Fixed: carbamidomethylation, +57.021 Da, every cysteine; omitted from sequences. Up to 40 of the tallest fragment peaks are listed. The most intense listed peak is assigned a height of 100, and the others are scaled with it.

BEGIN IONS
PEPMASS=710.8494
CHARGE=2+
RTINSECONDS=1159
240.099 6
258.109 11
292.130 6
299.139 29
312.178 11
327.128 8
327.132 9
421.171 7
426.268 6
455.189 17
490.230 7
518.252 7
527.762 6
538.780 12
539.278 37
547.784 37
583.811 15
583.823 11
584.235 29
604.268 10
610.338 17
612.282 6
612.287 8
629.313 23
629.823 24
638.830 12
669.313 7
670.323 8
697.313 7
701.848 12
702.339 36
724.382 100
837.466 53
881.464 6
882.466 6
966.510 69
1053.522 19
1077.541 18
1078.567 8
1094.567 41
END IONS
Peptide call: YYQEINANIHR
Conf.: high
Formula: C63H93N19O19; Mass error: -3.7 ppm; Bond coverage: 7 of 10; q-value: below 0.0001; Residues the ladder does not order: A7-I9, H10-R11
Annotation:
y6: 724.382
y8: 966.510
y7: 837.466
y9: 1094.567
y9-NH3²⁺: 539.278
y9²⁺: 547.784
precursor-NH3²⁺: 702.339
a2: 299.139
b4: 584.235
y10²⁺: 629.313
y9-NH3: 1077.541
b3: 455.189
y5: 610.338
precursor-H2O²⁺: 701.848
y9-H2O²⁺: 538.780
internal-QE: 258.109
y2: 312.178
b2: 327.132
b5: 697.313
internal-YQE: 421.171
internal-QE-H2O: 240.099
internal-YQ: 292.130

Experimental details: Organism(s): Flavobacterium sp. F52. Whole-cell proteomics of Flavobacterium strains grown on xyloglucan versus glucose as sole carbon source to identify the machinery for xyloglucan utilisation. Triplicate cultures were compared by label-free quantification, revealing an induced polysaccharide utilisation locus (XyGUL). Experimental condition: material: whole cells; medium: minimal A medium with glucose. The proteins underwent trypsin digestion. Spectra were acquired on Orbitrap Fusion.